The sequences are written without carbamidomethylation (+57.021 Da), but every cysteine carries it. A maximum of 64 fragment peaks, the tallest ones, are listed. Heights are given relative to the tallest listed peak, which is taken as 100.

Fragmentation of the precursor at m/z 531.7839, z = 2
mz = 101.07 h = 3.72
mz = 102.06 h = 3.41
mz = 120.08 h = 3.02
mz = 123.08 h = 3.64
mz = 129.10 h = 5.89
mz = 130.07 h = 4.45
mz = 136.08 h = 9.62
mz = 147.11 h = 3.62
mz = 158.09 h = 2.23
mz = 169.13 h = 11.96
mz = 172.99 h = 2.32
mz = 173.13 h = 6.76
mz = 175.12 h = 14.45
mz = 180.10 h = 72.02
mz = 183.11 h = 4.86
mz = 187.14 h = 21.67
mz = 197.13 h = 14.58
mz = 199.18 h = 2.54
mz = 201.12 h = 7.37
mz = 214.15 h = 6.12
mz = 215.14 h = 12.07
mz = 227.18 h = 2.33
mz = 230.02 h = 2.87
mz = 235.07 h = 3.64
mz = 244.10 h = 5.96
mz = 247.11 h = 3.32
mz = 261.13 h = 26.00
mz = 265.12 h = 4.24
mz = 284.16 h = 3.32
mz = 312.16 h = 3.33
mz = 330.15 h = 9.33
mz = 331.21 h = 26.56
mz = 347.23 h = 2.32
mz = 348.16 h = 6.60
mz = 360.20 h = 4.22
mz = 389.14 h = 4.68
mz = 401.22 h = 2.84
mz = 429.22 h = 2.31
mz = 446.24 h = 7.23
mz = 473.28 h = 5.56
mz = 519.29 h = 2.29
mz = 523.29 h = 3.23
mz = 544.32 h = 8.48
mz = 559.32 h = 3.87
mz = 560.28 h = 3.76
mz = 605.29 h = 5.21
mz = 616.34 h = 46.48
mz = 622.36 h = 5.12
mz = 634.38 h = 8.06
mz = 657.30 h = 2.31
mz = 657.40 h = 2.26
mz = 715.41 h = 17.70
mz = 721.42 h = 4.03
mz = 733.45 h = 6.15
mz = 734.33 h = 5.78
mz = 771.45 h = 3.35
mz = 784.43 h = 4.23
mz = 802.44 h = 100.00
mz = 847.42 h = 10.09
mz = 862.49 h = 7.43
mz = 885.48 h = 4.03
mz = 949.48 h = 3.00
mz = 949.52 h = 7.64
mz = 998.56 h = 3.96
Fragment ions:
158.09: y1-NH3
175.12: y1
197.13: b2-CH4SO
235.07: int M[Oxidation]S
261.13: b2
284.16: b3-CH4SO
330.15: b3-H2O
331.21: y3
348.16: b3
429.22: b4-H2O
446.24: y4
559.32: y5
616.34: y6
715.41: y7
784.43: y8-H2O
802.44: y8
885.48: y9-CH4SO
949.48: y9
Peptide: LM[Oxidation]SVGLDGVR (0.99)
Mods: oxidation on M2
Molecular formula: C44H79N13O15S
Theoretical neutral mass: 1061.5539 Da
Explained intensity: 48%
Bond coverage: 8 of 9
Observed mass: 1061.553 Da
Residues the ladder does not order: G8-V9

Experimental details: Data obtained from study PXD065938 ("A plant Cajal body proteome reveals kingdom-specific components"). The specimen is from Nicotiana benthamiana. The sample: material: leaf; extract: streptavidin-enriched biotinylated proteins; treatment: biotin labelling; method: Q Exactive HF, top7; pooled peak list. Cleaved with trypsin. Multiply charged fragments may be listed at their singly charged m/z, since the data were charge-deconvoluted.